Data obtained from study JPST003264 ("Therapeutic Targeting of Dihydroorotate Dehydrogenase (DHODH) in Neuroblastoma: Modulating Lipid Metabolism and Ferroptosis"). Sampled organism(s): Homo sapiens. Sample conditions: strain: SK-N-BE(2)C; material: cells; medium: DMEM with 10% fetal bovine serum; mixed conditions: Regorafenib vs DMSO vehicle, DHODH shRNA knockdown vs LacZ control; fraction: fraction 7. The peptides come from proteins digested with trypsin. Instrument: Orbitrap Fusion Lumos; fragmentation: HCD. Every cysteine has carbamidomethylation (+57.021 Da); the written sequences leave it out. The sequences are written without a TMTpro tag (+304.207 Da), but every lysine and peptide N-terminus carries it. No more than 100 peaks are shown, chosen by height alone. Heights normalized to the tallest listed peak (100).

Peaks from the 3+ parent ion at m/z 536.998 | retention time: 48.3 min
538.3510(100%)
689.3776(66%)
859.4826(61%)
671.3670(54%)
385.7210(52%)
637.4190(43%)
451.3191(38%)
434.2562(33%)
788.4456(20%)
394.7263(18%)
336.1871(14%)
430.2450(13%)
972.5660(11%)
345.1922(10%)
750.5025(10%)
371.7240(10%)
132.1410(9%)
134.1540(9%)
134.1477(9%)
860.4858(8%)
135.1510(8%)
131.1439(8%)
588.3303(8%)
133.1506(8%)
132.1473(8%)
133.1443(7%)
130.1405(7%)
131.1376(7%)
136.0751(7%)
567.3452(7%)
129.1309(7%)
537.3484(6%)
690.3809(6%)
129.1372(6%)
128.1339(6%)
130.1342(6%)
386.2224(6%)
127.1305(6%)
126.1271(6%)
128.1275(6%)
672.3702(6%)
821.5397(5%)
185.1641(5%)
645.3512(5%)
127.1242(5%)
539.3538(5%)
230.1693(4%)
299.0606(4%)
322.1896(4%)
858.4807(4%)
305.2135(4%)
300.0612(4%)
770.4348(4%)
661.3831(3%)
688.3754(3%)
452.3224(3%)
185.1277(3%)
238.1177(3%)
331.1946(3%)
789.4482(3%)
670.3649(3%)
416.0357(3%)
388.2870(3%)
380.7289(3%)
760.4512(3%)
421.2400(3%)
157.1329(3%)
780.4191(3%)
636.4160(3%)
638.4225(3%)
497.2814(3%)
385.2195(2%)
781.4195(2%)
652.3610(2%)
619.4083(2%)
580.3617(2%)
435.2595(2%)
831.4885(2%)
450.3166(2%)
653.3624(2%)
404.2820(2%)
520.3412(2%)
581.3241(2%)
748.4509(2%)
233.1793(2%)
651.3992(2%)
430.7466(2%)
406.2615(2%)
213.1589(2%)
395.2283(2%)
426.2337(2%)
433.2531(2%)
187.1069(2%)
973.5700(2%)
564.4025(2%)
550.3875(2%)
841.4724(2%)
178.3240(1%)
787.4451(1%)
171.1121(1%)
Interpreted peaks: 126.1271 reporter ion | 127.1242 reporter ion | 127.1305 reporter ion | 128.1275 reporter ion | 128.1339 reporter ion | 129.1309 reporter ion | 129.1372 reporter ion | 130.1342 reporter ion | 130.1405 reporter ion | 131.1376 reporter ion | 131.1439 reporter ion | 132.1410 reporter ion | 132.1473 reporter ion | 133.1443 reporter ion | 133.1506 reporter ion | 134.1477 reporter ion | 134.1540 reporter ion | 135.1510 reporter ion | 157.1329 internal AL-CO | 171.1121 internal VA | 185.1277 internal AL | 185.1641 internal LV-CO | 187.1069 internal VS | 213.1589 internal LV | 305.2135 tag ion | 406.2615 a1 | 426.2337 internal PGTVA | 434.2562 b1 | 435.2595 b1+i | 451.3191 y1 | 452.3224 y1+i | 520.3412 y2-H2O | 588.3303 b3 | 619.4083 y3-H2O | 637.4190 y3 | 638.4225 y3+i | 661.3831 a4 | 671.3670 b4-H2O | 672.3702 b4-H2O+i | 689.3776 b4 | 690.3809 b4+i | 750.5025 y4 | 760.4512 a5 | 770.4348 b5-H2O | 788.4456 b5 | 789.4482 b5+i | 821.5397 y5 | 831.4885 a6 | 841.4724 b6-H2O | 859.4826 b6 | 860.4858 b6+i | 972.5660 b7 | 973.5700 b7+i
Likeliest peptide: EPGTVALVSK
Assignment confidence: 0.99
Mods: only the fixed ones; Chemical formula: C60[13C]14H127N13[15N]4O21; Calculated mass: 1607.9744 Da; Cleavages seen: 7 of 9; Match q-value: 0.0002; Protein: GrpE protein homolog 1, mitochondrial (GRPEL1, Q9HAV7); Location: 187-196; Species: Homo sapiens; Neutral mass: 1607.972 Da; Stretches of unproven order: P2-G3, V8-S9